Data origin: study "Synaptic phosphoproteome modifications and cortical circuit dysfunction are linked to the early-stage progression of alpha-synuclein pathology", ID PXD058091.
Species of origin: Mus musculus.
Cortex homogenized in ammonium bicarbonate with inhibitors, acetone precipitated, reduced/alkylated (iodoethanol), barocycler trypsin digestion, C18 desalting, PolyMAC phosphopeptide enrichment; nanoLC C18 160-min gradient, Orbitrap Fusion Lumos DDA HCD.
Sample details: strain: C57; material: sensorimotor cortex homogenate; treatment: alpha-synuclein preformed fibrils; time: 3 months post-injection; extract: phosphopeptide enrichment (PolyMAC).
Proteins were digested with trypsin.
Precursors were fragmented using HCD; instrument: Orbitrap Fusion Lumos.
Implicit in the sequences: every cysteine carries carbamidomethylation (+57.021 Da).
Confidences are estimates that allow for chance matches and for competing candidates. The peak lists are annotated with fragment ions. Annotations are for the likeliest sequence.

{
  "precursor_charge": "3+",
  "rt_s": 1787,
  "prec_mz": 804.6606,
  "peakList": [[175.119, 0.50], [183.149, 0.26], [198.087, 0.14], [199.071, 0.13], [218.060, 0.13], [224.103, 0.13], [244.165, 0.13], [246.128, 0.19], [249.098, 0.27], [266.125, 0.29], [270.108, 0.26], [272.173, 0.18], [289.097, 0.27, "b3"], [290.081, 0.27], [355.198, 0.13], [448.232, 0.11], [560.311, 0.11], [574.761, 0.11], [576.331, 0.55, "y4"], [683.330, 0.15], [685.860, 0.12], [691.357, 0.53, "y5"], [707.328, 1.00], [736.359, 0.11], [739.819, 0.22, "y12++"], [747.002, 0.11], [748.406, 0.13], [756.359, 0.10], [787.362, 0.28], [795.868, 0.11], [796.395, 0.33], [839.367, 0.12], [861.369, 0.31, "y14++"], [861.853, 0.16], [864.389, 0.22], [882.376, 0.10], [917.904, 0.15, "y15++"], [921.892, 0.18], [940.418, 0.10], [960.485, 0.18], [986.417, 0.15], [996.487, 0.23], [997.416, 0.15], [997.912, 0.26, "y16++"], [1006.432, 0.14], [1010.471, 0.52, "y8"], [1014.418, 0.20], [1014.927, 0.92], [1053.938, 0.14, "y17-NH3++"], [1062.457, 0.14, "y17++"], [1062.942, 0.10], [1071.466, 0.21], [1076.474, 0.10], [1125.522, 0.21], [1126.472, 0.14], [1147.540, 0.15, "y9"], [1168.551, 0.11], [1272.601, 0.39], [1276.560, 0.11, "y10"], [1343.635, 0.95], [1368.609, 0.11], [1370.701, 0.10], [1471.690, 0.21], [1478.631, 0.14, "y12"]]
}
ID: AGCECLNESDEHGFDN(deam)CLRK
Estimated confidence: 99%
Share of listed intensity explained: 24%
Backbone bonds with an ion: 10 of 19
Protein match: Thioredoxin-like protein 1 (Txnl1, Q8CDN6)
Protein positions: 133-152
Neutral mass: 2410.960 Da